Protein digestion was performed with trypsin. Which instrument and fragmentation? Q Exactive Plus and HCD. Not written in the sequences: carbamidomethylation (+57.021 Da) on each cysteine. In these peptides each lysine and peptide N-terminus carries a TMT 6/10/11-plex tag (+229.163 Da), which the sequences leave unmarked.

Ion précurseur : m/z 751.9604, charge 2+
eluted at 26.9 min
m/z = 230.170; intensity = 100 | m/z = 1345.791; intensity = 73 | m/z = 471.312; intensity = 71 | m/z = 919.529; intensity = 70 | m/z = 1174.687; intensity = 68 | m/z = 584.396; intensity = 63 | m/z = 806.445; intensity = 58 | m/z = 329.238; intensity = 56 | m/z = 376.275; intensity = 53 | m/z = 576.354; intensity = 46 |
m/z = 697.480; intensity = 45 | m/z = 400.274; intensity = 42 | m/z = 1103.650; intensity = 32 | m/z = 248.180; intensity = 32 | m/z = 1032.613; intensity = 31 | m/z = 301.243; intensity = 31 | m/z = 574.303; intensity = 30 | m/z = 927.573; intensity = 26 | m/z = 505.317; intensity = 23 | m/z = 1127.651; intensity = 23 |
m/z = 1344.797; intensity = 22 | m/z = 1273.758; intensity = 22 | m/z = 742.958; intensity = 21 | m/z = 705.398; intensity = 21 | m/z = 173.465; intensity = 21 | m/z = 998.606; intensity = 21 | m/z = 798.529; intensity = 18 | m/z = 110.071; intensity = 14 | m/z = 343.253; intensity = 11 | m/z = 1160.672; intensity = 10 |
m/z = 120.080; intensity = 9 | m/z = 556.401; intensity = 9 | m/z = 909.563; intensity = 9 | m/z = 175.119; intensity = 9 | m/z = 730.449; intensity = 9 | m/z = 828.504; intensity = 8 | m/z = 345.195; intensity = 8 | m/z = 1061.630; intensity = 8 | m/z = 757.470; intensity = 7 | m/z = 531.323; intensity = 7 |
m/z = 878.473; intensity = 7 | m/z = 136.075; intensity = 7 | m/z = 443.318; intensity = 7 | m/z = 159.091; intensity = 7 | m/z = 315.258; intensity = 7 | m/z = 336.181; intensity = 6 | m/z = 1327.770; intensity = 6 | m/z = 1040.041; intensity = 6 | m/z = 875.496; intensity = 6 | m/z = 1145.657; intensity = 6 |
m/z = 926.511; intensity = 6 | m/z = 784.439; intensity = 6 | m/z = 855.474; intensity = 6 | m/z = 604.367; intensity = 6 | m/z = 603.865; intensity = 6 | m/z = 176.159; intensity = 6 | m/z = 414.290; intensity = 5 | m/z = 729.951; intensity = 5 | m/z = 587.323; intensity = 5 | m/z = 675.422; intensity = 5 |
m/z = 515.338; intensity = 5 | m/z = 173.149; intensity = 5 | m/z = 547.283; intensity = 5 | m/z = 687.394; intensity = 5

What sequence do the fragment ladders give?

A neutral mass of 1501.906 Da follows from the precursor at m/z 751.9604 with charge 2+.

y series, read from the C-terminus, beginning at water plus a proton (19.018):
y1 376.275: +357.257 = K(+229.16)
y2 505.317: +129.042 = E
y3 576.354: +71.037 = A
y4 705.398: +129.044 = E
y5 806.445: +101.047 = T
y6 919.529: +113.084 = L/I
y7 1032.613: +113.084 = L/I
y8 1103.650: +71.037 = A
y9 1174.687: +71.037 = A
How far from the last y ion to MH+? 328.23 = V with the terminal +229.16

b ions read from the N-terminal end; the starting point is a proton (1.007):
b1 329.238: +328.231 = V with the terminal +229.16
b2 400.274: +71.036 = A
b3 471.312: +71.038 = A
b4 584.396: +113.084 = L/I
b5 697.480: +113.084 = L/I
b6 798.529: +101.049 = T
b7 927.573: +129.044 = E
b8 998.606: +71.033 = A
b9 1127.651: +129.045 = E
From the last b ion to the whole peptide (MH+, less water): 357.25 = K(+229.16)

With a calculated mass of 1501.912 Da, VAAILTEAEK is the matched peptide. These steps cannot tell L from I.

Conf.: 99%
Explained peaks: 230.170 is intact tag | 301.243 is a1 | 329.238 is b1 | 376.275 is y1 | 400.274 is b2 | 443.318 is a3 | 471.312 is b3 | 505.317 is y2 | 556.401 is a4 | 576.354 is y3 | 584.396 is b4 | 697.480 is b5 | 705.398 is y4 | 742.958 is p-H2O^2 | 798.529 is b6 | 806.445 is y5 | 909.563 is b7-H2O | 919.529 is y6 | 927.573 is b7 | 998.606 is b8 | 1032.613 is y7 | 1103.650 is y8 | 1127.651 is b9 | 1174.687 is y9